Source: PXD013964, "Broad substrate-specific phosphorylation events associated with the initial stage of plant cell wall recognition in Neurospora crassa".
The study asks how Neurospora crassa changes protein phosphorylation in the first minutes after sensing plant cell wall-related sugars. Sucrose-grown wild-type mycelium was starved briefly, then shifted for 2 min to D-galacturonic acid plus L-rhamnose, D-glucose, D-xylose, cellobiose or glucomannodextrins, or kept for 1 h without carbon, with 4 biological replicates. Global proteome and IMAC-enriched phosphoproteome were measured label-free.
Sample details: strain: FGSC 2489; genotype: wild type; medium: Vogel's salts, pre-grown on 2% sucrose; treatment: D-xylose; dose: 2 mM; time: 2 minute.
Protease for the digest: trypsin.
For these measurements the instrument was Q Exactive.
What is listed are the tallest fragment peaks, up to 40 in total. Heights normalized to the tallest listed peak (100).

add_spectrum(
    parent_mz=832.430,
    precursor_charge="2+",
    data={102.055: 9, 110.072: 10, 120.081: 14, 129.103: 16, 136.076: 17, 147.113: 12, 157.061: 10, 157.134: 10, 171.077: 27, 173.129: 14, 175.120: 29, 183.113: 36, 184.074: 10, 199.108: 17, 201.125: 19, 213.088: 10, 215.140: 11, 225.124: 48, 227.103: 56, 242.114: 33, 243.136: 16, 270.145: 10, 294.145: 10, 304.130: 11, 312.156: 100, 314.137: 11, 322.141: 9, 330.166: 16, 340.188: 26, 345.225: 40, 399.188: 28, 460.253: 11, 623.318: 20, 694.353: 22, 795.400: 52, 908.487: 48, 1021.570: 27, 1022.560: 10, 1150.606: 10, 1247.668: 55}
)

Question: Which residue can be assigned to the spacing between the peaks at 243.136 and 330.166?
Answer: A difference of 87.030 is observed; it matches serine (S), residue mass 87.032.

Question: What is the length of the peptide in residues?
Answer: It has 15 residues.

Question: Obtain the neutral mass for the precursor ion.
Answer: The value is 1662.845 Da, the product of (m/z − 1.00728) and 2.

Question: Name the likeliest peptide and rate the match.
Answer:
  [Acetyl]-SLSSPEILTAYDAVR, probability 99%

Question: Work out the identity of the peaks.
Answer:
a1	102.055
immonium Y	136.076
int(LS-CO)	173.129
y1	175.120
int(LS-H2O)	183.113
int(PE-CO)	199.108
int(LS)	201.125
a2	215.140
b2-H2O	225.124
int(PE)	227.103
b2	243.136
b3-H2O	312.156
int(SPE)	314.137
b3	330.166
int(PEI)	340.188
y3	345.225
b4-H2O	399.188
y4	460.253
y5	623.318
y6	694.353
y7	795.400
y8	908.487
y9	1021.570
y10	1150.606
y11	1247.668

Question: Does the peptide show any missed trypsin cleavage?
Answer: The peptide contains none.